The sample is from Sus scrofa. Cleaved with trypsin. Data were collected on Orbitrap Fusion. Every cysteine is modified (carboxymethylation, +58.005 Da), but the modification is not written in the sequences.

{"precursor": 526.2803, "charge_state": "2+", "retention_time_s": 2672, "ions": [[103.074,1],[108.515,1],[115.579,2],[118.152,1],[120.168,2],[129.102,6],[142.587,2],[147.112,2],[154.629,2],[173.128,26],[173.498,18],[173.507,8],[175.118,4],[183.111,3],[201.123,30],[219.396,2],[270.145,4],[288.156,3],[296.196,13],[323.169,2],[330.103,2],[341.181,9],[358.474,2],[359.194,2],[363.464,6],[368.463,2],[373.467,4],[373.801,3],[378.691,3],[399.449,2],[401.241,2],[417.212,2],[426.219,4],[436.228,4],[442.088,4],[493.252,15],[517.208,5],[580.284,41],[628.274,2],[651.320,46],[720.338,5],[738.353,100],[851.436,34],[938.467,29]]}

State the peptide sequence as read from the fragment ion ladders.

A neutral mass of 1050.546 Da follows from the precursor at m/z 526.2803 with charge 2+.

y fragments, read from the C-terminus, starting with one water and one proton (19.018):
y1 175.118: +156.100 = R
y? 436.228: +261.110 = a mass that would fit F + N
y? 493.252: +57.024 = G
y? 580.284: +87.032 = S
y? 651.320: +71.036 = A
y? 738.353: +87.033 = S
y? 851.436: +113.083 = L/I
y? 938.467: +87.031 = S
Whole peptide (MH+) minus the last y ion: 113.09 = L/I

b ladder, read from the N-terminal end, beginning with a proton (1.007):
b2 201.123: +200.116 = a mass that would fit L/I + S, or T + V
b4 401.241: +200.118 = a mass that would fit L/I + S, or T + V

What the steps support is LSLSASG[261.110]R; they leave the rest open. Each L may be isoleucine.

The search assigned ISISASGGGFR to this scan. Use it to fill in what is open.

GGF accounts for the 261.110 gap (calc. 261.111).
Calculated mass 1050.546 Da; observed 1050.546 Da.

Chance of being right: 0.99
Annotated peaks: 173.128 (a2), 175.118 (y1), 183.111 (b2-18), 201.123 (b2), 270.145 (internal SIS-18), 288.156 (internal SIS), 296.196 (b3-18), 359.194 (internal SISA), 401.241 (b4), 417.212 (y9-18^2+), 426.219 (y9^2+), 436.228 (y4), 493.252 (y5), 580.284 (y6), 651.320 (y7), 720.338 (y8-18), 738.353 (y8), 851.436 (y9), 938.467 (y10)